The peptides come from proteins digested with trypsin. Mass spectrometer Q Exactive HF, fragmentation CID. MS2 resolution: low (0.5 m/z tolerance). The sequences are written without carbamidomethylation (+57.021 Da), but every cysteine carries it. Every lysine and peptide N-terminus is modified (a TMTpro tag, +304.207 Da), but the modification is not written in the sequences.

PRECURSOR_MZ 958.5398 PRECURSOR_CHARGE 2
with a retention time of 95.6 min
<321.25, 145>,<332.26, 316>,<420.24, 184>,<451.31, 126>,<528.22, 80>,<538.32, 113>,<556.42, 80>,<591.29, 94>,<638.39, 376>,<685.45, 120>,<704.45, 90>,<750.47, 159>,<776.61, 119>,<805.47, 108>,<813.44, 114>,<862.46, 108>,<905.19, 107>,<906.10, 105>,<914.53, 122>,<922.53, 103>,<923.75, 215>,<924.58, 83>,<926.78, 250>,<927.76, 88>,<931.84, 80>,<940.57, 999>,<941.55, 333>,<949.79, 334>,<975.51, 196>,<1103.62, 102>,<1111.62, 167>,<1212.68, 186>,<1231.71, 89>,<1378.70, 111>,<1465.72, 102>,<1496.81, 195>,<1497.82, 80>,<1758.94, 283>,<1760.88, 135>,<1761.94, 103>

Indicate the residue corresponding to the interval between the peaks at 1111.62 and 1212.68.
The gap is 101.06, which matches threonine (T), residue mass 101.05.

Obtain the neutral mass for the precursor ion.
With 1.00728 as the proton mass, (m/z − 1.00728) × 2 = 1915.065 Da.

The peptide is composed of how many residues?
Length: 12 residues.

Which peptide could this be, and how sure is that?
DGNITGIQQFSK (almost certain)

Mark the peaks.
949.79: precursor-H2O++, 941.55: y(5), 975.51: b(7), 1496.81: y(11), 1212.68: y(8), 420.24: b(1), 1111.62: y(7), 451.31: y(1), 685.45: y(3), 813.44: y(4), 538.32: y(2), 1378.70: b(10), 805.47: b(5), 862.46: b(6), 1103.62: b(8), 1465.72: b(11), 591.29: b(3), 704.45: b(4), 1231.71: b(9), 556.42: y(7)++, 1497.82: y(11) iso1

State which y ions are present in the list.
y1, y2, y3, y4, y5, y7, y8 and y11.

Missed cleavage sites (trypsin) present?
Zero.

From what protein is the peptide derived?
Chromodomain-helicase-DNA-binding protein 8 (CHD8, Q9HCK8), residues 1289 to 1300.

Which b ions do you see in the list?
b1, b3, b4, b5, b6, b7, b8, b9, b10 and b11.